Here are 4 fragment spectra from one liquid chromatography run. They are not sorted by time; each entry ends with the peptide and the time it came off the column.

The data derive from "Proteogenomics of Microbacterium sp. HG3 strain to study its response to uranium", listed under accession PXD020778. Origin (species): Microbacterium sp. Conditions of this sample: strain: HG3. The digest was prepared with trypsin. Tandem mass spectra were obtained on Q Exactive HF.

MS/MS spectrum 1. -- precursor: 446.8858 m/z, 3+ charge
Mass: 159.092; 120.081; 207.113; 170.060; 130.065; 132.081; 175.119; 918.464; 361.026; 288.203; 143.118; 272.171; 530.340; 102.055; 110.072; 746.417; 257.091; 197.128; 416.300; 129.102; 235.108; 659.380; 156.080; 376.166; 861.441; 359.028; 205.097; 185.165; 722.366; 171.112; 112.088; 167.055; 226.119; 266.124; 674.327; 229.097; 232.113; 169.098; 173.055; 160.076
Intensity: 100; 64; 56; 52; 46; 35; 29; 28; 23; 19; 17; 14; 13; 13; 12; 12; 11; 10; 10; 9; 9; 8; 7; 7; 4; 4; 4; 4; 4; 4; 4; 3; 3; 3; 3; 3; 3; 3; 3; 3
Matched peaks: 175.119 = y1, 288.203 = y2, 416.300 = y3, 530.340 = y4, 659.380 = y5, 746.417 = y6, 861.441 = y7, 918.464 = y8, 173.055 = internal-GD, 205.097 = internal-FG, 207.113 = internal-SF-CO, 235.108 = internal-SF, 102.055 = imm E, 112.088 = imm R-NH3, 120.081 = imm F, 159.092 = imm W
Candidate peptides:
1. WSFGDSENKLR, 99%
Eluted at 40.1 min

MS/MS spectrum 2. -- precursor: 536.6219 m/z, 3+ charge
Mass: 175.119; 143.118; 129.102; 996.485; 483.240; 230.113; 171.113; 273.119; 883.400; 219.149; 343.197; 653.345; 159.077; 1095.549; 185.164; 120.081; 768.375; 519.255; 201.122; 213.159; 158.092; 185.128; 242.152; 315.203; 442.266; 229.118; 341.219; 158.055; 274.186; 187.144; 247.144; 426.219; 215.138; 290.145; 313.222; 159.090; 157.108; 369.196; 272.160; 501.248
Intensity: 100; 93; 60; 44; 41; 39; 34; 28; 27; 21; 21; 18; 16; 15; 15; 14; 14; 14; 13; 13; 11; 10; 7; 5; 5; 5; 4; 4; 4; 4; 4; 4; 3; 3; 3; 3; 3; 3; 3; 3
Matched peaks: 175.119 = y1, 369.196 = y3, 426.219 = y4, 483.240 = y5, 653.345 = y7, 768.375 = y8, 883.400 = y9, 996.485 = y10, 1095.549 = y11, 171.113 = b2, 272.160 = b3, 157.108 = y1-H2O, 158.092 = y1-NH3, 143.118 = a2, 159.077 = internal-TG, 185.128 = internal-AL, 185.164 = internal-LV-CO, 201.122 = internal-VT, 213.159 = internal-LV, 229.118 = internal-LD, 230.113 = internal-TGA, 341.219 = internal-GALV, 343.197 = internal-TGAL
Candidate peptides:
1. AVTGALVLDDGLGGGHR, 98%
Eluted at 52.2 min

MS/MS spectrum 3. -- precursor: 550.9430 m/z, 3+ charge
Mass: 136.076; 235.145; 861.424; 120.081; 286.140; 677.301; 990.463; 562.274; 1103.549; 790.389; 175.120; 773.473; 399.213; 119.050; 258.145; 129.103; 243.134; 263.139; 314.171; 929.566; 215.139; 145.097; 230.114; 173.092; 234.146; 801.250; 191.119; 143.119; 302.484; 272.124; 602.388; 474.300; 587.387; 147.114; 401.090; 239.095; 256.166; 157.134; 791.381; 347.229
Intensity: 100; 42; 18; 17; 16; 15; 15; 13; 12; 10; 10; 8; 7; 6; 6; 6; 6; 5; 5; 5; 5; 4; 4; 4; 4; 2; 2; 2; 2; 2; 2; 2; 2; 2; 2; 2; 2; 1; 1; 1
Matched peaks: 175.120 = y1, 399.213 = y3, 562.274 = y4, 677.301 = y5, 990.463 = y8, 1103.549 = y9, 263.139 = b2, 790.389 = b7, 235.145 = a2, 215.139 = internal-LE-CO, 243.134 = internal-LE, 272.124 = internal-VDG, 286.140 = internal-DGI, 314.171 = internal-LEA, 136.076 = imm Y
Candidate peptides:
1. YVDGILEALDYSHR, 99%
Eluted at 78.6 min

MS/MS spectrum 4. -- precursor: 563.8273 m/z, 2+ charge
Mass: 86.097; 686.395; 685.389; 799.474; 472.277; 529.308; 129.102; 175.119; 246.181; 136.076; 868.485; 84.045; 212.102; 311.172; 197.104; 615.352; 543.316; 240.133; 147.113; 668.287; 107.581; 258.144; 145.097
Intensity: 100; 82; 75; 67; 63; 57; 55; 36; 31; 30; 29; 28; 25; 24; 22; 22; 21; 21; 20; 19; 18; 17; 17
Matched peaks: 147.113 = y1, 246.181 = y2, 472.277 = y4, 543.316 = y5, 685.389 = y7, 258.144 = b3, 240.133 = b3-H2O, 311.172 = b4-H2O, 129.102 = a2, 84.045 = imm E-H2O, 86.097 = imm L/I
Candidate peptides:
1. VGTALAAAPEVK, 99%
Eluted at 30.6 min